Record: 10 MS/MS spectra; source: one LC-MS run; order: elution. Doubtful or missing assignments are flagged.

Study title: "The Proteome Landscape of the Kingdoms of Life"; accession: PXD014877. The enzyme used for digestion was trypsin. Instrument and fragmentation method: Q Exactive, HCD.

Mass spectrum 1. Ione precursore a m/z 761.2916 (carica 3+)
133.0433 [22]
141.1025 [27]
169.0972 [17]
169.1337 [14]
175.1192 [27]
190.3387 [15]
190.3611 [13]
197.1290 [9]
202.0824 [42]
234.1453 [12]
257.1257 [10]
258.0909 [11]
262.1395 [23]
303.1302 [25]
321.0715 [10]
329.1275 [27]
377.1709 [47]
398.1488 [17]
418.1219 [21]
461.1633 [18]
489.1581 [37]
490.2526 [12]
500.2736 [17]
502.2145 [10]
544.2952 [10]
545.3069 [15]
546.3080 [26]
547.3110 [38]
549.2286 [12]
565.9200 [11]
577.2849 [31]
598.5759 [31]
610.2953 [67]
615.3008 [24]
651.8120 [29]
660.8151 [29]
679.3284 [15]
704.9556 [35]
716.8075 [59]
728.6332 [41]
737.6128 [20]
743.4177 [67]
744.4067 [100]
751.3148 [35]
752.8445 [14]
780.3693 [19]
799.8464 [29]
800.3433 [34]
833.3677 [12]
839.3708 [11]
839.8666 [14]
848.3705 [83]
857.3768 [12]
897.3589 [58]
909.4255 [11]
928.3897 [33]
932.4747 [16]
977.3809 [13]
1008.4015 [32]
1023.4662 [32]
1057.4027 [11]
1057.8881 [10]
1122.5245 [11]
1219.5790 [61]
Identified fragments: y(1) +R (175.1192); y(5) (549.2286); y(13)++ (716.8075); y(16)++ +PPS[+79.9663] (897.3589); y(17)++ +C[+57.0215] (977.3809); y(18)++ +C[+57.0215] (1057.4027); y(19)+++ +P (737.6128); b(2) +AP (169.0972); b(3) +C[+57.0215] (329.1275); b(4) +C[+57.0215] (489.1581); y(14)-H3PO4++ (751.3148); y(15)-H3PO4++ (799.8464); y(16)-H3PO4++ (848.3705); y(17)-H3PO4++ (928.3897); y(18)-H3PO4++ (1008.4015); a(2) (141.1025); a(4) (461.1633); prec-H3PO4+++ (728.6332); internal PC[+57.0215]C[+57.0215] (418.1219); imm. C(cam) (133.0433); y(15)-H3PO4++ M+1 (800.3433)
Sequence: APC[+57.0215]C[+57.0215]PPS[+79.9663]PQQSGDRDGDSDR
Match confidence: probable

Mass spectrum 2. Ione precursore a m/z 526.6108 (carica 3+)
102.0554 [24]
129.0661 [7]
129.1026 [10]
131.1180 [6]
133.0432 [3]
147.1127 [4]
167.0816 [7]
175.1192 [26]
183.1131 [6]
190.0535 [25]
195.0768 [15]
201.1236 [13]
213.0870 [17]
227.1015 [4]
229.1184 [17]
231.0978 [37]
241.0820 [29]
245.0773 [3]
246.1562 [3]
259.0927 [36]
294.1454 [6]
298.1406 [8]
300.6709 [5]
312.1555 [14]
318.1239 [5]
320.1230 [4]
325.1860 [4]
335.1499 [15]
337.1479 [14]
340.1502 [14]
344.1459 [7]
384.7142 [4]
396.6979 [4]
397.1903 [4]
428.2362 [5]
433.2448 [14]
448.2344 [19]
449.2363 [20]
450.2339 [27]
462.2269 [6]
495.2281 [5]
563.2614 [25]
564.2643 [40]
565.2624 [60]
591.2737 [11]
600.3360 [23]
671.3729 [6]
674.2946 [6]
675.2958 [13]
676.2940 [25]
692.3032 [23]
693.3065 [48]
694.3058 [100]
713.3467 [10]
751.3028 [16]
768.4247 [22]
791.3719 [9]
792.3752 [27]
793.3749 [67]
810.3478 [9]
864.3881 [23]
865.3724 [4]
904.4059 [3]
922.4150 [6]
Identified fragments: y(1) +K (147.1127); y(5) (600.3360); y(5)++ (300.6709); y(6) +A (671.3729); y(7) +P (768.4247); y(7)++ (384.7142); y(8)++ +P (433.2448); b(7) (713.3467); y(1)-H2O (129.1026); b(8)-NH3 (793.3749); b(8)-H2O++ (396.6979); b(8)-NH3++ (397.1903); a(1) (102.0554)
Sequence: ESAKPEAPPAPVQEK
Match confidence: uncertain

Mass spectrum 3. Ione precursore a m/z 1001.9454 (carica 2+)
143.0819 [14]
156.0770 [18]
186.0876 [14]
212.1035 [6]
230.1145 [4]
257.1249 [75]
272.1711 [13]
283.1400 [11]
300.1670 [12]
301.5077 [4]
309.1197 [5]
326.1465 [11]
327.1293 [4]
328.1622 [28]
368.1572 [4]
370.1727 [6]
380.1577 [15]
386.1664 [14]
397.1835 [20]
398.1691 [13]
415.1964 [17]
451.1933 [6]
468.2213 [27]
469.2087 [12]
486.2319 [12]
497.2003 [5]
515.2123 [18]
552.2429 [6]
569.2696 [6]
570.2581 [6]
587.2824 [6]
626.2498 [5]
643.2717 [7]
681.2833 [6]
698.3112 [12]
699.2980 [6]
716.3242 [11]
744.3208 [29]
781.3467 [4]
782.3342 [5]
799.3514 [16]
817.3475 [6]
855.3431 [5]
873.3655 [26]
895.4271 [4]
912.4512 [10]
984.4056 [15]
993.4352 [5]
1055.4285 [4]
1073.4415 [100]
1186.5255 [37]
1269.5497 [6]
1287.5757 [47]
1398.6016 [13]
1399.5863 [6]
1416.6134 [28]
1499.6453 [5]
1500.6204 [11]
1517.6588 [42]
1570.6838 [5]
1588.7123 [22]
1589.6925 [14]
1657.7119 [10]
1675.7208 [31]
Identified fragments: y(1) +H (156.0770); y(3) +ET (386.1664); y(4) +E (515.2123); y(5) +Q (643.2717); y(6) +T (744.3208); y(7) +E (873.3655); y(9) +AE (1073.4415); y(10) +I (1186.5255); y(11) +T (1287.5757); y(12) +E (1416.6134); y(13) +T (1517.6588); y(14) +A (1588.7123); y(15) +S (1675.7208); b(2) +AA (143.0819); b(3) +N (257.1249); b(4) +A (328.1622); b(5) +S (415.1964); b(6) +A (486.2319); b(7) +T (587.2824); b(8) +E (716.3242); y(3)-H2O (368.1572); y(4)-H2O (497.2003); y(5)-NH3 (626.2498); y(7)-H2O (855.3431); y(8)-H2O (984.4056); y(9)-H2O (1055.4285); y(11)-H2O (1269.5497); y(12)-H2O (1398.6016); y(12)-NH3 (1399.5863); y(13)-H2O (1499.6453); y(13)-NH3 (1500.6204); y(14)-H2O (1570.6838); y(15)-H2O (1657.7119); b(5)-H2O (397.1835); b(5)-NH3 (398.1691); b(6)-H2O (468.2213); b(6)-NH3 (469.2087); b(7)-H2O (569.2696); b(7)-NH3 (570.2581); b(8)-H2O (698.3112); b(8)-NH3 (699.2980); b(9)-H2O (799.3514); b(10)-H2O (912.4512); a(4) (300.1670); prec-NH3++ (993.4352); internal AN (186.0876); internal TQ-H2O (212.1035); internal TQ (230.1145)
Sequence: AANASATETIAEETQEETH
Match confidence: secure

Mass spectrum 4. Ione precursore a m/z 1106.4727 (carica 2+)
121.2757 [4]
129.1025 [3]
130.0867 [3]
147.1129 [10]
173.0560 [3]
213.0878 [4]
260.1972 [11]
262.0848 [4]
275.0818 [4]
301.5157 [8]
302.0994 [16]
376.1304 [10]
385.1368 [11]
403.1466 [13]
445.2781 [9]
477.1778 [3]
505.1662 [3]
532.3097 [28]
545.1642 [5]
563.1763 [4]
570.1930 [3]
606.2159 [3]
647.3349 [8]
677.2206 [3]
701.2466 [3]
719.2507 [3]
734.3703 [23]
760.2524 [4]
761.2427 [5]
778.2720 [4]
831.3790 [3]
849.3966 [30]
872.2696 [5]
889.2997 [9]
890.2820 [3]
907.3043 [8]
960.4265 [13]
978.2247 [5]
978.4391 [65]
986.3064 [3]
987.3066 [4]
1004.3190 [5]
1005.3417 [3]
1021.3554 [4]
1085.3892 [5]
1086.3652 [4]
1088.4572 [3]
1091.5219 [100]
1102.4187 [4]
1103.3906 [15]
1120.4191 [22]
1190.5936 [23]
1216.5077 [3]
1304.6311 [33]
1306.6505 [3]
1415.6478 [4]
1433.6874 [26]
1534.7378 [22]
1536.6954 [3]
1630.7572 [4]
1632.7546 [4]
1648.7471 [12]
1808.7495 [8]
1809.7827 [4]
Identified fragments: y(1) +K (147.1129); y(2) +I (260.1972); y(4) +GQ (445.2781); y(5) +S (532.3097); y(6) +D (647.3349); y(7) +S (734.3703); y(8) +D (849.3966); y(9) +E (978.4391); y(10) +I (1091.5219); y(11) +V (1190.5936); y(12) +N (1304.6311); y(13) +E (1433.6874); y(14) +T (1534.7378); b(2) +DG (173.0560); b(3) +E (302.0994); b(4) +T (403.1466); b(5) +C[+57.0215] (563.1763); b(6) +N (677.2206); b(7) +T (778.2720); b(8) +E (907.3043); b(9) +N (1021.3554); b(10) +V (1120.4191); y(1)-H2O (129.1025); y(1)-NH3 (130.0867); y(8)-H2O (831.3790); y(9)-H2O (960.4265); y(15)-H2O (1630.7572); b(4)-H2O (385.1368); b(5)-H2O (545.1642); b(7)-H2O (760.2524); b(7)-NH3 (761.2427); b(8)-H2O (889.2997); b(8)-NH3 (890.2820); b(9)-NH3 (1004.3190); b(10)-H2O (1102.4187); b(10)-NH3 (1103.3906); internal TC[+57.0215] (262.0848); internal C[+57.0215]N (275.0818); internal TC[+57.0215]N (376.1304); internal TC[+57.0215]NT (477.1778)
Sequence: DGETC[+57.0215]NTENVIEDSDSGQIK selected as M+1
Match confidence: secure

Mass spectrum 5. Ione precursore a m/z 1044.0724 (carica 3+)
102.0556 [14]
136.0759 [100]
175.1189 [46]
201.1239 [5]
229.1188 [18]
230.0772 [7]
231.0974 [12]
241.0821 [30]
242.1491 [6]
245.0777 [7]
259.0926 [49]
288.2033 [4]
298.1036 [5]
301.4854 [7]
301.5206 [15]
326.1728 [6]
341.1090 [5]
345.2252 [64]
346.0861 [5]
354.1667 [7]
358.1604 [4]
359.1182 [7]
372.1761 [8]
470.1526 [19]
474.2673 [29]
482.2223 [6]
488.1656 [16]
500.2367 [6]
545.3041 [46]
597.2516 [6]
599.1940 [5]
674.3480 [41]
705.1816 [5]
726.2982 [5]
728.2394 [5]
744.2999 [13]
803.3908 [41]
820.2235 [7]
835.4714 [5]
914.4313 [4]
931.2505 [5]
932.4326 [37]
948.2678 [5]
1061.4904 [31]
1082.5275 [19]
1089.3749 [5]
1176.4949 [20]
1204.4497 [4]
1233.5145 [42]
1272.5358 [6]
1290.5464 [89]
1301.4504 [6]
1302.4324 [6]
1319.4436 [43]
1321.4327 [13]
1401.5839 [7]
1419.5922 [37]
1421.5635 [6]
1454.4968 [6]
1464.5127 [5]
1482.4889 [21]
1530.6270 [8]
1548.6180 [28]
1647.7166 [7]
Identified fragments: y(1) +R (175.1189); y(2) +I (288.2033); y(3) +G (345.2252); y(4) +E (474.2673); y(5) +A (545.3041); y(6) +E (674.3480); y(7) +E (803.3908); y(8) +E (932.4326); y(9) +E (1061.4904); y(10) +D (1176.4949); y(11) +G (1233.5145); y(12) +G (1290.5464); y(13) +E (1419.5922); y(14) +E (1548.6180); y(15) +V (1647.7166); b(2) +EE (259.0926); b(3) +I (372.1761); b(4) +Q (500.2367); b(6) +DE (744.2999); b(9) +DDD (1089.3749); b(11) +DD (1319.4436); b(12) +Y (1482.4889); y(8)-H2O (914.4313); y(12)-H2O (1272.5358); y(13)-H2O (1401.5839); y(14)-H2O (1530.6270); b(2)-H2O (241.0821); b(3)-H2O (354.1667); b(4)-H2O (482.2223); b(5)-H2O (597.2516); b(6)-H2O (726.2982); b(11)-NH3 (1302.4324); b(12)-H2O (1464.5127); a(1) (102.0556); a(2) (231.0974); internal VE-CO (201.1239); internal VE (229.1188); internal GGD (230.0772); internal IQ (242.1491); internal DE (245.0777); internal DDD (346.0861); internal VEE (358.1604); internal EGGD (359.1182); internal QDED (488.1656); imm. Y (136.0759)
Sequence: EEIQDEDDDDDYVEEGGDEEEEAEGIR selected as M+1
Match confidence: secure

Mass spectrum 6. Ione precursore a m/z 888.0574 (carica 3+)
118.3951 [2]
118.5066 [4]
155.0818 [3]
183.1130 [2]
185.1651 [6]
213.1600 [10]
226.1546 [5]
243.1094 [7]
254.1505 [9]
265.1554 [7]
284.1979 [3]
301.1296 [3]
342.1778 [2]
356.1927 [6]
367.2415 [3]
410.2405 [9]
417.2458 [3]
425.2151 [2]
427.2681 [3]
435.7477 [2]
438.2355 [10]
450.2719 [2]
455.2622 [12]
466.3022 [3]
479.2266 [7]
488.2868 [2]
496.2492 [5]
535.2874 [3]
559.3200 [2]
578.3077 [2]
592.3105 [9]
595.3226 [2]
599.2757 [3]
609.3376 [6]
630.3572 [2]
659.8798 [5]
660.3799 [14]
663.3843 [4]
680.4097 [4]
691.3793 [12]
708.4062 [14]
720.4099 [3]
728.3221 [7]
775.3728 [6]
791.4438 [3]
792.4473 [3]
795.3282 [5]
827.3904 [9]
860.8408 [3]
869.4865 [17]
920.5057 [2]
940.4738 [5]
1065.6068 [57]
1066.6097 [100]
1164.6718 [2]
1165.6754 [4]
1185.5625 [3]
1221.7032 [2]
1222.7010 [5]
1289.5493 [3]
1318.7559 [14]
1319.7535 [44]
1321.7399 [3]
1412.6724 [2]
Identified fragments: y(5) (599.2757); y(6) +E (728.3221); y(7) +V (827.3904); y(8) +L (940.4738); y(10) +NM (1185.5625); b(2) +YH (301.1296); b(14)++ (795.3282); b(15)++ +M (860.8408)
Sequence: YHFLHSTDGEGC[+57.0215]ANMLVEYSSSR selected as M+2
Match confidence: probable

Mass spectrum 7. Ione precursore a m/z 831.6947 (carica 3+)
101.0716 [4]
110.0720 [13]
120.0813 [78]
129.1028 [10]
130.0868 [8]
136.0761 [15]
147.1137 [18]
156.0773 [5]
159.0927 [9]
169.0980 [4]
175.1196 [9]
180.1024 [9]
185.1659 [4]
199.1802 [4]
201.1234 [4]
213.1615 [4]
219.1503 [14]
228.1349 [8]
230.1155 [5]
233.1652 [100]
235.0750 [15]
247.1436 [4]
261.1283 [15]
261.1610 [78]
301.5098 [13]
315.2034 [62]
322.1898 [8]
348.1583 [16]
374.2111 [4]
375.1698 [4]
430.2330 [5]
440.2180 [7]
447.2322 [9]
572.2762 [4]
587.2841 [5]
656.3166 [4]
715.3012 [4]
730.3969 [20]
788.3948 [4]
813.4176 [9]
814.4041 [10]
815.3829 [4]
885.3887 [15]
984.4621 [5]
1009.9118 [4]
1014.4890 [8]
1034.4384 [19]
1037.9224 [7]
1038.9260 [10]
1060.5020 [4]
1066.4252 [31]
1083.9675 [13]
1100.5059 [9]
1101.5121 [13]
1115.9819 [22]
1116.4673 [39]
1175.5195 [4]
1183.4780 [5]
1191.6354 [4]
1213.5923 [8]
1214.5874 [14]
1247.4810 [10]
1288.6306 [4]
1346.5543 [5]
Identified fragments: y(1) +K (147.1137); y(3) +PA (315.2034); y(4) +D (430.2330); y(10) (1247.4810); y(11) +V (1346.5543); y(19)++ (1037.9224); y(20)++ +G (1066.4252); y(21)++ +V (1115.9819); b(2) +LF (261.1610); y(1)-H2O (129.1028); y(1)-NH3 (130.0868); y(2)-NH3 (201.1234); y(10)-CH4SO (1183.4780); y(20)-CH4SO++ (1034.4384); y(21)-CH4SO++ (1083.9675); a(2) (233.1652); internal PA (169.0980); internal FV-CO (219.1503); internal FV (247.1436); imm. H (110.0720); imm. F (120.0813); imm. Y (136.0761)
Sequence: LFVGGGFDGSHAVSC[+57.0215]M[+15.9949]EMYDPAK selected as M+2
Match confidence: uncertain
Not ruled out: LFVGGGFDGSHAVSC[+57.0215]MEM[+15.9949]YDPAK selected as M+2 - outside chance
Positional isomers that this scan does not fully resolve.

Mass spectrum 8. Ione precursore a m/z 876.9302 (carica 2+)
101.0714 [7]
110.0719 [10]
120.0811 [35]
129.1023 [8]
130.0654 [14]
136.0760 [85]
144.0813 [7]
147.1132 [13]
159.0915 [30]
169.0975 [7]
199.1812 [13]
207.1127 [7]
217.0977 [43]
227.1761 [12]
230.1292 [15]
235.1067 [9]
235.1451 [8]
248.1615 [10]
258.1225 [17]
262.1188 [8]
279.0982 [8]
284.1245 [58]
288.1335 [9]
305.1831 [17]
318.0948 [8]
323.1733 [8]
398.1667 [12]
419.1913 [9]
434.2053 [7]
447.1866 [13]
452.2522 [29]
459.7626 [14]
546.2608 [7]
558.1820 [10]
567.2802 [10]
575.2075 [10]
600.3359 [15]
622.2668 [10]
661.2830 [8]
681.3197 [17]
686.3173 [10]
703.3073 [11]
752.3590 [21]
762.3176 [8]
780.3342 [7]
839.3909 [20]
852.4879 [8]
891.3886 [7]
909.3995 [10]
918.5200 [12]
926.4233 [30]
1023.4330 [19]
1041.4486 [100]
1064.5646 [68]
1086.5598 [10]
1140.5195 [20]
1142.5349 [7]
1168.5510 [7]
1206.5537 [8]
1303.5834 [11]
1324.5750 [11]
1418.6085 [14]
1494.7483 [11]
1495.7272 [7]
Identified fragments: y(1) +K (147.1132); y(2) +T (248.1615); y(7) (852.4879); y(9) +PD (1064.5646); y(13) (1494.7483); b(2) +WA (258.1225); b(5) +SDD (575.2075); y(1)-H2O (129.1023); a(2) (230.1292); internal SDD (318.0948); imm. Y (136.0760); imm. W (159.0915)
Sequence: WASDDIPDYLNTITK selected as M+1
Match confidence: probable

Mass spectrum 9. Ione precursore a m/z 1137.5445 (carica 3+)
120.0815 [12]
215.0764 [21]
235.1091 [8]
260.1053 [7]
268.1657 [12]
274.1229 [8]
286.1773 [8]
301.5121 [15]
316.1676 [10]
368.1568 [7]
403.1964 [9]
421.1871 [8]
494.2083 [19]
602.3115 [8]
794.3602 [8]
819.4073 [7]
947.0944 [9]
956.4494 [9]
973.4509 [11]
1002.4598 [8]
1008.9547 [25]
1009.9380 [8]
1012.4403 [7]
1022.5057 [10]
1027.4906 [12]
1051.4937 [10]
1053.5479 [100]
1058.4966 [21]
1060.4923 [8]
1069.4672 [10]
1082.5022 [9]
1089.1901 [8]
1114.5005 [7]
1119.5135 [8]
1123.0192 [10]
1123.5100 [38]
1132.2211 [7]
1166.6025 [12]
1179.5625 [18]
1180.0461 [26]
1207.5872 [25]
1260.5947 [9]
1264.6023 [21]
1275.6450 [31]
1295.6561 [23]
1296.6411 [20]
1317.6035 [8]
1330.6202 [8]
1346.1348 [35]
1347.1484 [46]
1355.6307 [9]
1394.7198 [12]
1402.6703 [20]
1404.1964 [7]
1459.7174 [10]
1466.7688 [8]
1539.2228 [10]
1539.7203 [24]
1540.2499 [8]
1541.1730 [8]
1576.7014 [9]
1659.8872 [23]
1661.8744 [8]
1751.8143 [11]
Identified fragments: y(9) (1053.5479); y(10) +I (1166.6025); y(11) +E (1295.6561); y(12) +V (1394.7198); y(22)++ (1317.6035); y(23)++ +G (1346.1348); y(24)++ +L (1402.6703); y(26)++ +C[+57.0215]L (1539.2228); b(2) +FS (235.1091); b(4) +VC[+57.0215] (494.2083); b(17)++ (1008.9547); b(18)++ +V (1058.4966); b(19)++ +E (1123.0192); b(20)++ +I (1179.5625); b(3)-H2O (316.1676); b(9)-H2O (1002.4598); b(19)-NH3++ (1114.5005); imm. F (120.0815); y(26)++ M+1 (1539.7203)
Sequence: FSVC[+57.0215]LLGDQQHC[+57.0215]DEAK[+57.0215]AVEIPHMDIEALK
Match confidence: outside chance
Not ruled out: FSVC[+57.0215]LLGDQQH[+57.0215]C[+57.0215]DEAKAVEIPHMDIEALK - outside chance
Positional isomers that this scan does not fully resolve.

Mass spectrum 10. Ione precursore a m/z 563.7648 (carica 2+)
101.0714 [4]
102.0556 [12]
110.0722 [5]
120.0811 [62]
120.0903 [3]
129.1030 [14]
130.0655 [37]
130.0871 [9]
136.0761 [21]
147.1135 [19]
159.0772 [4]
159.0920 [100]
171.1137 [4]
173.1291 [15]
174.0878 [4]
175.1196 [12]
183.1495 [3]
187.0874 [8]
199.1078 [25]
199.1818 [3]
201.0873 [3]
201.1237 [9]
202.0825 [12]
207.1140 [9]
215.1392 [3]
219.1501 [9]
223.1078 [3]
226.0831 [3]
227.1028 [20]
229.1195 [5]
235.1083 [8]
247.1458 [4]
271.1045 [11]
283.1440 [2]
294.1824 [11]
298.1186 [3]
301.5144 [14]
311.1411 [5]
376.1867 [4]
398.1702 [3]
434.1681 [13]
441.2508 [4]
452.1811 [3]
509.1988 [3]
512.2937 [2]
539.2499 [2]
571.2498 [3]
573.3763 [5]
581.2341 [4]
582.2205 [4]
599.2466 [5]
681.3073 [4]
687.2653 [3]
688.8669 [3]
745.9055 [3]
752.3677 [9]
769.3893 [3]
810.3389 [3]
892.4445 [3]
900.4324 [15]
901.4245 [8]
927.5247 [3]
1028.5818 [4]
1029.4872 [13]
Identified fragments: y(1) +K (147.1135); y(2) +F (294.1824); y(3) +F (441.2508); y(4) +A (512.2937); y(6) +QE (769.3893); y(7) +M (900.4324); y(8) +E (1029.4872); b(2) +PE (227.1028); y(1)-H2O (129.1030); y(1)-NH3 (130.0871); y(6)-NH3 (752.3677); a(2) (199.1078); imm. Q (101.0714); imm. E (102.0556); imm. F (120.0811)
Sequence: PEMQEAFFK
Match confidence: secure